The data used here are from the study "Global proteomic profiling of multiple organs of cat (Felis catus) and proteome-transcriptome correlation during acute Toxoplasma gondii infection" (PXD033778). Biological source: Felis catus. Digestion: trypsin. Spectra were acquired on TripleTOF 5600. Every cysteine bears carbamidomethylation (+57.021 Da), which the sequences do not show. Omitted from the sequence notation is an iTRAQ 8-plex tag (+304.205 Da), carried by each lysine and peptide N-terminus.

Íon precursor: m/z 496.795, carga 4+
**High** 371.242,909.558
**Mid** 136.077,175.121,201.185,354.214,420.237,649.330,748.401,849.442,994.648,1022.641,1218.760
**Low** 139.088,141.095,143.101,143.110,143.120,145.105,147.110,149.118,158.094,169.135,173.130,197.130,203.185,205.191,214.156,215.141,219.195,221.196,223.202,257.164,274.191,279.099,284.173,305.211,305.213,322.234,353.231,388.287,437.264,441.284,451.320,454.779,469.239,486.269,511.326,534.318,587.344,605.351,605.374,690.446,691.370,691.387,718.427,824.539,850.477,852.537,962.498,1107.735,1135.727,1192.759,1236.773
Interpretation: DKGILTVYDPVR (0.99)
Modified residues: only the fixed ones | Chemical formula: C76[13C]14H150N22[15N]2O25 | Monoisotopic mass: 1983.1614 Da | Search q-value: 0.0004 | Organism: Felis catus | Order taken from the database: none
Peaks accounted for:
ion	m/z
y3	371.242
b3	909.558
y5	649.330
b4	1022.641
a4	994.648
y1	175.121
b1	420.237
imm(Y)	136.077
y7	849.442
y3-NH3	354.214
b6-H2O	1218.760
y6	748.401
b2	852.537
y4	486.269
PV-CO internal	169.135
PV internal	197.130
b5	1135.727
cleaved tag	305.211
y2-NH3	257.164
y3-H2O	353.231
y4-NH3	469.239
y2	274.191
y1-NH3	158.094
b6	1236.773
YD internal	279.099
a5	1107.735
a2	824.539